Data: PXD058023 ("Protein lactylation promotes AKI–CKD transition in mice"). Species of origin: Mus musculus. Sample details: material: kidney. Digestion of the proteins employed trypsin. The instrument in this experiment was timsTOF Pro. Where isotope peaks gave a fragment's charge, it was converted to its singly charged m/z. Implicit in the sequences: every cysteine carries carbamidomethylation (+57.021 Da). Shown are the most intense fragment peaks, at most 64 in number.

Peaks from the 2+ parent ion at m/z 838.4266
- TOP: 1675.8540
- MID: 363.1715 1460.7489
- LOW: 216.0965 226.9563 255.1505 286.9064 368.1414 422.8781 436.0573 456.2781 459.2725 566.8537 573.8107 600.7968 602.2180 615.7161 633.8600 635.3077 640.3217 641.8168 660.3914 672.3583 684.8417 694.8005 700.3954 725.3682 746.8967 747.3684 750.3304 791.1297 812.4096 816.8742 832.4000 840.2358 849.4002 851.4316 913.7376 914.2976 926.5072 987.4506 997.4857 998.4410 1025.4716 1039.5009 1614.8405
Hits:
1) SQFLK[+86.0368]HVDEFSPR [0.40]
2) something else [0.60]
Peak identities: 216.0965 is b2; 363.1715 is b3; 600.7968 is y9^2; 635.3077 is y5; 672.3583 is b5-H2O; 750.3304 is y6; 832.4000 is y7-NH3; 849.4002 is y7; 926.5072 is b7; 1460.7489 is y11